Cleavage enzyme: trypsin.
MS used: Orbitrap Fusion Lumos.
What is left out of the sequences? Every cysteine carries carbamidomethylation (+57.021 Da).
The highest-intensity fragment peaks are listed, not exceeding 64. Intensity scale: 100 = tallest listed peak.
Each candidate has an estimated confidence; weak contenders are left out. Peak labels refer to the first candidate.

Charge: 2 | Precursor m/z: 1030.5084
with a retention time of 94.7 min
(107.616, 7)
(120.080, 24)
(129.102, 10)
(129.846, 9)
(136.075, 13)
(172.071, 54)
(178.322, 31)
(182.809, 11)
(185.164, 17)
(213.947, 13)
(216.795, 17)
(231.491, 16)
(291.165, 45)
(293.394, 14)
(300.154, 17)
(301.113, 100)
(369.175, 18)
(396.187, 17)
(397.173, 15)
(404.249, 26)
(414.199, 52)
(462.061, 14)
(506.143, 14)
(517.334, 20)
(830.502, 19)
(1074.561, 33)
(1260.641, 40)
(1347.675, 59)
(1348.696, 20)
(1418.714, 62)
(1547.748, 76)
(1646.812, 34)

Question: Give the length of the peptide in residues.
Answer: 19 residues.

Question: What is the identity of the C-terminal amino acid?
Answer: That is lysine (K).

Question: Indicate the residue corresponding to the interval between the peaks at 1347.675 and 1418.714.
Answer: A gap of 71.039 fits alanine (A), residue mass 71.037.

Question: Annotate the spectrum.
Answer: {"291.17": "y3", "404.25": "y4", "517.33": "y5", "830.50": "y8", "1074.56": "y10", "1260.64": "y11", "1347.68": "y12", "1418.71": "y13", "1547.75": "y14", "1646.81": "y15", "172.07": "b2", "301.11": "b3", "414.20": "b4", "129.10": "y1-H2O", "396.19": "b4-H2O", "397.17": "b4-NH3", "300.15": "GEL internal"}

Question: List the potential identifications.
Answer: NGELVEASWDEALELISGK
Reliability: 0.85
Alternative assignments: NGELVEASWDEAIELISGK - 0.15
Mass alone cannot separate the I and L versions.

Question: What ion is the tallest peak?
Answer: The peak at m/z 301.113 is assigned to b3, which represents the first 3 residues (NGE), charge 1+.

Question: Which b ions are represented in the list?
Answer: b2, b3 and b4.

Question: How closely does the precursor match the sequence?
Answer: Error in ppm: -4.2 (calculated m/z 1030.5128).

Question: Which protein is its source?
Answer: F420-dependent formate dehydrogenase 1 subunit alpha (fdhA1, Q6LXQ1), residues 69 to 87.